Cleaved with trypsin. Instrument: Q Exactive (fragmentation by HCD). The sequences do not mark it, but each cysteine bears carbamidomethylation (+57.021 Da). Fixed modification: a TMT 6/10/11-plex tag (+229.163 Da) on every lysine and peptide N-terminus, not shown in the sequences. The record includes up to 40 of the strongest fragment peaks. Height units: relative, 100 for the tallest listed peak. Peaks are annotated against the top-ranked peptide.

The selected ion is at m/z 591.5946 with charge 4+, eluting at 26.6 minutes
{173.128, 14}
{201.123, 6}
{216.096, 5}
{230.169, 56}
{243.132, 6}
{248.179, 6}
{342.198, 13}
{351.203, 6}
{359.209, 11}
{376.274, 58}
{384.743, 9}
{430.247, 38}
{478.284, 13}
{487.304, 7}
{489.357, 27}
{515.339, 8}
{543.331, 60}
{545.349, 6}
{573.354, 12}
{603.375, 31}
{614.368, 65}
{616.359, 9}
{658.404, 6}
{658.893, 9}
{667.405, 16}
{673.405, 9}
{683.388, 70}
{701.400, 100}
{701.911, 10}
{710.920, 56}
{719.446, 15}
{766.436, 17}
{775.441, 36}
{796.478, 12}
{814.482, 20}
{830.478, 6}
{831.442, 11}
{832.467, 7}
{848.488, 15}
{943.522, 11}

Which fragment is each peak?
173.128: int SL-CO, 201.123: int SL, 216.096: int SQ, 230.169: tag ion, 243.132: int LE, 359.209: b1, 376.274: y1, 430.247: b2, 487.304: int KE, 489.357: y2, 515.339: a3, 543.331: b3, 573.354: int SQK, 603.375: y6^2+, 614.368: b4, 658.404: y7-H2O^2+, 658.893: y7-NH3^2+, 667.405: y7^2+, 673.405: a5, 683.388: b5-H2O, 701.400: b5, 701.911: y8-H2O^2+, 710.920: y8^2+, 719.446: y4, 766.436: y9-H2O^2+, 775.441: y9^2+, 796.478: b6-H2O, 814.482: b6, 830.478: y5-H2O, 848.488: y5, 943.522: b7

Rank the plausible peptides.
EALASLESQKEETIK
Reliability: high

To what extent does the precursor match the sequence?
Computed m/z 591.5964, giving -3.0 ppm error.

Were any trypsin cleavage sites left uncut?
The missed-cleavage count is 1, with no cut after K10.

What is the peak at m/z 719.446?
m/z 719.446 = y4; the last 4 residues (ETIK), charge 1+.

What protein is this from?
AT4g32260/F10M6_100 (PDE334, Q42139), residues 185 to 199 (not unique: other genes encoding it, 1).